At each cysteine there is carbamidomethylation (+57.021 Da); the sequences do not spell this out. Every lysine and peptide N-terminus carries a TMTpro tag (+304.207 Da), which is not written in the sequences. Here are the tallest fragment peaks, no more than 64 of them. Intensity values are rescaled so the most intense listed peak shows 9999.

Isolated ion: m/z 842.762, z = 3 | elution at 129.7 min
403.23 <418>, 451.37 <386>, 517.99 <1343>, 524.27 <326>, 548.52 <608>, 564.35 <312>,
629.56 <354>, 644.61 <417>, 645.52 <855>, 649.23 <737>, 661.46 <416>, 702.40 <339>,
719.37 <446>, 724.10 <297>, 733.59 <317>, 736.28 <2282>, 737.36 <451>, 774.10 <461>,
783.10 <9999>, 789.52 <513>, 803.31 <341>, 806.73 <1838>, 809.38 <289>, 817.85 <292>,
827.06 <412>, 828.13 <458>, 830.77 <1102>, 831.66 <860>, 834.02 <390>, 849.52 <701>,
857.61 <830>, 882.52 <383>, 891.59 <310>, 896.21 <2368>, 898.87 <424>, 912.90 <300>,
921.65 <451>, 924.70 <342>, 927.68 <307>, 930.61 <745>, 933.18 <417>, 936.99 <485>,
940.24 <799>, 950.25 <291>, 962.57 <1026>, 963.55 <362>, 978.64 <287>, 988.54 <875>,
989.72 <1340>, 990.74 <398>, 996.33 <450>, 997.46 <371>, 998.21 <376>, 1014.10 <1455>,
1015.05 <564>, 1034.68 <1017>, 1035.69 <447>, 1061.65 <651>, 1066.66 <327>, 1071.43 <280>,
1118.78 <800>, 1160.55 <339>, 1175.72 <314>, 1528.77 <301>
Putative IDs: {"QMQTQISETNVILSMDNNR": "99%"}
PTMs: only the fixed ones
Bond coverage: 10 of 18
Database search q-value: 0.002
Taxon: Homo sapiens
Observed mass: 2525.264 Da
Cleavage: one end was not made by the enzyme
Residues the ladder does not order: Q1-M2, Q3-Q5, S7-T9, M15-D16, N17-R19
Matched peaks: 783.10 -> b11 2+, 896.21 -> b13 2+, 736.28 -> y6, 517.99 -> b6 2+ or y4, 830.77 -> b12-H2O 2+, 962.57 -> y8, 1034.68 -> b6, 649.23 -> y5, 849.52 -> y7, 1061.65 -> y9, 737.36 -> y6 iso1, 921.65 -> b5, 1035.69 -> b6 iso1, 719.37 -> y6-NH3, 403.23 -> y3, 963.55 -> y8 iso1, 733.59 -> b10 2+, 1175.72 -> y10, 564.35 -> b2

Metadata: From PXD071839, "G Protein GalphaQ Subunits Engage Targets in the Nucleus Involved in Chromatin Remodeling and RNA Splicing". The material is from Homo sapiens. Conditions of this sample: strain: HEK293A; material: cells; extract: streptavidin pulldown of biotinylated proteins; multiplexed conditions: Galphaq(Q209L)-TurboID, Galphaq(wild type)-TurboID, TurboID-CaaX control. The proteins underwent trypsin digestion. Mass spectrometer: Orbitrap Fusion. Fragmentation method: CID. Expect fragment mass errors of up to 0.5 m/z.